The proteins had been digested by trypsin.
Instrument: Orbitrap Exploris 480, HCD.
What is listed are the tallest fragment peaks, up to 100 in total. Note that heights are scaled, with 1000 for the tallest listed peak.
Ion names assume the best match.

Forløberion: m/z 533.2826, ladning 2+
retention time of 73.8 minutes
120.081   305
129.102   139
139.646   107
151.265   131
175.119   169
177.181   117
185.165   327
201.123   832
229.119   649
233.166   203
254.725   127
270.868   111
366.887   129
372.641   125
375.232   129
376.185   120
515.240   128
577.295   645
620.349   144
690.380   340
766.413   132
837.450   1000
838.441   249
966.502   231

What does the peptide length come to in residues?
Its length is 9 residues.

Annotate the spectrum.
y(1)+	175.12
y(3)+	375.23
y(5)+	577.30
y(6)+	690.38
y(7)+	837.45
y(8)+	966.50
b(2)+	229.12
b(3)+	376.19
a(2)+	201.12
immonium F	120.08

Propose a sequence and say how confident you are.
- VEFISDSLR [99%]

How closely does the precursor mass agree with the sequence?
The m/z should be 533.2824 in theory, so the error is +0.4 ppm.